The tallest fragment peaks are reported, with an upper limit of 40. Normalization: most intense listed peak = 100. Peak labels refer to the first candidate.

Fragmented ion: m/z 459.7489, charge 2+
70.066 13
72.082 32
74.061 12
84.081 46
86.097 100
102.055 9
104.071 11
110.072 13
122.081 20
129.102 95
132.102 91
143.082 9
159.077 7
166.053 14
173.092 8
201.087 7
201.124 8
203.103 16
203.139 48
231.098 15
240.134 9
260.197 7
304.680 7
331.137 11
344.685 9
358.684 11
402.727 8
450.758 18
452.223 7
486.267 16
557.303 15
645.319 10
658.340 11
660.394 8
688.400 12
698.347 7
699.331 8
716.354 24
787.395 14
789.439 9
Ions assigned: y(1) +L = 132.10, y(2) +A = 203.14, y(7) = 688.40, b(2) +TE = 231.10, b(6) = 645.32, b(7) +A = 716.35, b(7) 2+ = 358.68, b(8) +A = 787.40, b(7)-H2O = 698.35, b(7)-NH3 = 699.33, a(1) = 74.06, a(2) = 203.10, int(AA) = 143.08, int(SA) = 159.08, Imm-K-NH3 = 84.08, Imm-L/I = 86.10, Imm-E = 102.06
Best match: TEKQSAAAL (0.99)
Mods: none | Monoisotopic mass: 917.4818 Da | Mass error: +1.6 ppm | Intensity explained: 55% | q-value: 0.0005 | Protein's organism: Homo sapiens | Stretches of unproven order: T1-E2, K3-A6

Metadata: organism=Homo sapiens. The sample: strain: HMy2.C1R transfected with HLA-B*40:02; material: B lymphoblastoid cells; extract: HLA class I-bound peptides (W6/32 immunoaffinity, acid elution). The spectra come from peptides that were not subjected to protease digestion. Instrument used: Q Exactive. Fragmentation used: HCD.